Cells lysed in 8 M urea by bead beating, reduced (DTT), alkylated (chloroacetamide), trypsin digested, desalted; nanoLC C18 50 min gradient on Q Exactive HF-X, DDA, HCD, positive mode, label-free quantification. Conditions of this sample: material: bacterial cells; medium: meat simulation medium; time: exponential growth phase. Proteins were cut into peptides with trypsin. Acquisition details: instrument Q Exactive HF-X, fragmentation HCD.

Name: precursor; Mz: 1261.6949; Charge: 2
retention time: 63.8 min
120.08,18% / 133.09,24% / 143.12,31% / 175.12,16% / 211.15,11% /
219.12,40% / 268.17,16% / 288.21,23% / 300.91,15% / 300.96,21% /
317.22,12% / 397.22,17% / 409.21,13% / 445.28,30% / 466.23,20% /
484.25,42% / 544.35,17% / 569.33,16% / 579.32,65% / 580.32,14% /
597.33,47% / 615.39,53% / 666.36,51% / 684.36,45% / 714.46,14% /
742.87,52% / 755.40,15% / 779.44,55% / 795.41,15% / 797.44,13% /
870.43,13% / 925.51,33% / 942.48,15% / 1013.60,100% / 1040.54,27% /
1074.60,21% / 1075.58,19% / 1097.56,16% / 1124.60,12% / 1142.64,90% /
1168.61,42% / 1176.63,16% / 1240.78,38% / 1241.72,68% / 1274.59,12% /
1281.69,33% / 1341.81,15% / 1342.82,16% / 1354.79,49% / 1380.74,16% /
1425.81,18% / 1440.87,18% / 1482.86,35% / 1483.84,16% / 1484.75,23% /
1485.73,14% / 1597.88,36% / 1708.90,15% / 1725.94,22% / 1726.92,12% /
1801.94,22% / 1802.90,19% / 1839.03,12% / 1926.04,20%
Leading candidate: [Carbamidomethyl]-LPESLSLQDGALVEPMAVAVQAVK (prob. 0.90)
Elemental formula: C111H188N28O36S
Calculated mass: 2521.3462 Da
Error: +11.5 ppm
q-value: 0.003
Protein: Butanediol dehydrogenase (bdhA, A0A1D2L4Z9)
Protein's organism: Brochothrix thermosphacta
Order not fixed by the main ion series: P15-A17, A22-K24
Identified fragments:
a1 143.12
b2 268.17
y3 317.22
b3 397.22
y4 445.28
b4-H2O 466.23
b4 484.25
y5 544.35
a5 569.33
b5-H2O 579.32
b5 597.33
y6 615.39
b6-H2O 666.36
b6 684.36
y7 714.46
b7-H2O 779.44
b7 797.44
b8 925.51
y10 1013.60
b9 1040.54
b10 1097.56
y11 1142.64
b11 1168.61
y23++ 1176.63
y12 1241.72
b12 1281.69
y13 1354.79
b13 1380.74
y14 1425.81
y15 1482.86
y16 1597.88
y17-NH3 1708.90
y17 1725.94
y18 1839.03
y19 1926.04